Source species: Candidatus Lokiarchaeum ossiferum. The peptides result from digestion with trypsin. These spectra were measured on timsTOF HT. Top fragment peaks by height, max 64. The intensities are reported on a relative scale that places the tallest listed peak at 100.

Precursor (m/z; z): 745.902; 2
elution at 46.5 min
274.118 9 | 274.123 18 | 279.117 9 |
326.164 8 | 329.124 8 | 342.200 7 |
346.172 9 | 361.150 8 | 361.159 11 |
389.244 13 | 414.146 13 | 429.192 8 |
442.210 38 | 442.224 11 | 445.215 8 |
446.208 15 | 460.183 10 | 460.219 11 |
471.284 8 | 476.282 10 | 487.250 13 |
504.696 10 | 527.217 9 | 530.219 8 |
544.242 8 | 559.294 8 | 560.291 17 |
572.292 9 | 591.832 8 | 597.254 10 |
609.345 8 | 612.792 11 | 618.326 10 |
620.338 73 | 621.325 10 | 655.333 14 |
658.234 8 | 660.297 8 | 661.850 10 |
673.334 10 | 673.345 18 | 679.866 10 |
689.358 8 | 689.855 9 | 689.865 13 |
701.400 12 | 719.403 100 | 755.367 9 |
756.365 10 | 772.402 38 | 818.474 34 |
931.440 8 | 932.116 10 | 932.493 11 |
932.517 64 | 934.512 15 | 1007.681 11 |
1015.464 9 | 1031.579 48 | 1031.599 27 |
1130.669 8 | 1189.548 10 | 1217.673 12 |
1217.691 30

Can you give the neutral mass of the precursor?
The neutral mass is 1489.789 Da, from (m/z − 1.00728) × 2.

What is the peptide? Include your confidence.
IC(+57.02)SVVNVVGSSLTR, very high

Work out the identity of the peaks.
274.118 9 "unknown" | 274.123 18 "b2" | 279.117 9 "unknown" |
326.164 8 "unknown" | 329.124 8 "unknown" | 342.200 7 "unknown" |
346.172 9 "unknown" | 361.150 8 "b3" | 361.159 11 "unknown" |
389.244 13 "y3" | 414.146 13 "unknown" | 429.192 8 "unknown" |
442.210 38 "b4-H2O" | 442.224 11 "unknown" | 445.215 8 "unknown" |
446.208 15 "internal C(+57.02)SVV" | 460.183 10 "unknown" | 460.219 11 "b4" |
471.284 8 "unknown" | 476.282 10 "y4" | 487.250 13 "unknown" |
504.696 10 "unknown" | 527.217 9 "unknown" | 530.219 8 "unknown" |
544.242 8 "unknown" | 559.294 8 "b5" | 560.291 17 "unknown" |
572.292 9 "unknown" | 591.832 8 "unknown" | 597.254 10 "unknown" |
609.345 8 "y12 2+" | 612.792 11 "unknown" | 618.326 10 "unknown" |
620.338 73 "y6" | 621.325 10 "unknown" | 655.333 14 "b6-H2O" |
658.234 8 "unknown" | 660.297 8 "unknown" | 661.850 10 "unknown" |
673.334 10 "b6" | 673.345 18 "unknown" | 679.866 10 "unknown" |
689.358 8 "y13 2+" | 689.855 9 "y13 2+ iso1" | 689.865 13 "y13 2+ iso1" |
701.400 12 "y7-H2O" | 719.403 100 "y7" | 755.367 9 "b7-NH3" |
756.365 10 "unknown" | 772.402 38 "b7" | 818.474 34 "y8" |
931.440 8 "unknown" | 932.116 10 "unknown" | 932.493 11 "unknown" |
932.517 64 "y9" | 934.512 15 "unknown" | 1007.681 11 "unknown" |
1015.464 9 "unknown" | 1031.579 48 "y10" | 1031.599 27 "unknown" |
1130.669 8 "y11" | 1189.548 10 "unknown" | 1217.673 12 "unknown" |
1217.691 30 "y12"

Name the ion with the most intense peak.
m/z 719.403 is due to y7, that is, the last 7 residues (VGSSLTR), charge 1+.

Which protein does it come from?
glutamine--fructose-6-phosphate transaminase (isomerizing) (NEF87_001824, A0ABY6HSU1), residues 373 to 386.

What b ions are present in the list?
b2, b3, b4, b5, b6 and b7.

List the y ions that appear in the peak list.
y3, y4, y6, y7, y8, y9, y10, y11, y12 and y13.